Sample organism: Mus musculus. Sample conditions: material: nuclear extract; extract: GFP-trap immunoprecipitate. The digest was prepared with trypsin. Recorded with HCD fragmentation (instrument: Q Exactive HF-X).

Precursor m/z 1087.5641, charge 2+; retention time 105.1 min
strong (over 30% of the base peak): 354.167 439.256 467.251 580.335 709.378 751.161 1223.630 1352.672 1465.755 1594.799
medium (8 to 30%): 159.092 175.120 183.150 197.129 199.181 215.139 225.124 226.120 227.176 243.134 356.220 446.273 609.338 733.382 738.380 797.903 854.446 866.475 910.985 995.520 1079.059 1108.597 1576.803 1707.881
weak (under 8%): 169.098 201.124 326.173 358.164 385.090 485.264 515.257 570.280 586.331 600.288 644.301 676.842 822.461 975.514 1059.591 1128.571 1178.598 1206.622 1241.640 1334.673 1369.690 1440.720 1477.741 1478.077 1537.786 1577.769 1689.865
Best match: [Gln->pyro-Glu]-QIEILELEDLEKEYSLAR - 99%
Calculated mass: 2173.1154 Da
Cleavages seen: 14 of 17
Organism: Mus musculus
Order not fixed by the main ion series: Q1-I2, S15-A17
Fragment matches: 467.25 -> b4, 354.17 -> b3, 580.34 -> b5, 1352.67 -> y11, 1465.76 -> y12, 439.26 -> a4, 1594.80 -> y13, 1223.63 -> y10, 709.38 -> b6, 866.48 -> y7, 995.52 -> y8, 243.13 -> internal IE, 1108.60 -> y9, 609.34 -> y5, 175.12 -> y1, 1707.88 -> y14, 854.45 -> y14++, 738.38 -> y6, 197.13 -> a2, 733.38 -> y12++, 225.12 -> b2, 797.90 -> y13++, 356.22 -> internal IEI, 910.99 -> y15++, 446.27 -> y4, 199.18 -> internal IL-CO, 227.18 -> internal IL, 215.14 -> internal IE-CO, 1079.06 -> precursor-NH3++, 822.46 -> b7, 485.26 -> internal EILE, 1334.67 -> y11-H2O, 201.12 -> internal SL, 1577.77 -> y13-NH3, 326.17 -> a3, 975.51 -> y16++, 676.84 -> y11++, 358.16 -> internal LED, 1689.87 -> y14-H2O